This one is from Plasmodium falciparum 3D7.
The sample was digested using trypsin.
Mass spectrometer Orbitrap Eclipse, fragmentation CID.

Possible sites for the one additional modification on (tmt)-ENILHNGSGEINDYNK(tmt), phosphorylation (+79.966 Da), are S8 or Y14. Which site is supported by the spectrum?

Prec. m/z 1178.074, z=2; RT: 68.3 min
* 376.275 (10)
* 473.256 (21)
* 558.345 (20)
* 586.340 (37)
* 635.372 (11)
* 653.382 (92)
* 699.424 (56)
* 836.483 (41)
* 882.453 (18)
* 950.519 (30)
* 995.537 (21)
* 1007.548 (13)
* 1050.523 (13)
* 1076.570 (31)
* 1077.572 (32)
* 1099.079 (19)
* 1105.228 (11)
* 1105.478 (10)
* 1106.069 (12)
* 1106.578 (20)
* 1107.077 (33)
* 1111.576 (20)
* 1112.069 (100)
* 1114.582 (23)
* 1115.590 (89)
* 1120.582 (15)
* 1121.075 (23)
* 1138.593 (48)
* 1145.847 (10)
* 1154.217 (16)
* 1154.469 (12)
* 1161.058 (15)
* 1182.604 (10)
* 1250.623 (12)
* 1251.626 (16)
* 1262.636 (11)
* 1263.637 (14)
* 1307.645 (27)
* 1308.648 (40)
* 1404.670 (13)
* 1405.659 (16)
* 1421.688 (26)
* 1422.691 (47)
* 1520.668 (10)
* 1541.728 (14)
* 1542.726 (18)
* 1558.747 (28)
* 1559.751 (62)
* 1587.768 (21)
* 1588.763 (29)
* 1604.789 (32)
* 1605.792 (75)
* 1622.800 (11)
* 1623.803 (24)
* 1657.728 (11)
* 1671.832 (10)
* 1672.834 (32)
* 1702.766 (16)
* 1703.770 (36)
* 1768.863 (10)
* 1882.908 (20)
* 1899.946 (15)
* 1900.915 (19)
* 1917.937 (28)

It sits on S8: (tmt)-ENILHNGS(ph)GEINDYNK(tmt). Compatible with y_3 at 653.382, y_5 at 882.453 and y_6 at 995.537: S8. Not compatible: Y14.

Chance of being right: 99%
Fragment assignments: 653.38 -> y_3, 699.42 -> b_4, 836.48 -> b_5, 1308.65 -> y_10-H3PO4 iso1, 586.34 -> b_3, 1604.79 -> b_13-H3PO4, 1077.57 -> b_8-H3PO4 iso1, 1076.57 -> b_8-H3PO4, 950.52 -> b_6, 1558.75 -> y_12-H3PO4, 1307.65 -> y_10-H3PO4, 1421.69 -> y_11-H3PO4, 995.54 -> y_6, 473.26 -> b_2, 1106.58 -> y_7-H2O, 558.35 -> a_3, 882.45 -> y_5, 1702.77 -> b_13, 1251.63 -> y_9-H3PO4 iso1, 1263.64 -> b_10-H3PO4 iso1, 1007.55 -> b_7, 1250.62 -> y_9-H3PO4, 635.37 -> y_3-H2O, 1262.64 -> b_10-H3PO4, 376.28 -> y_1, 1671.83 -> y_13-H3PO4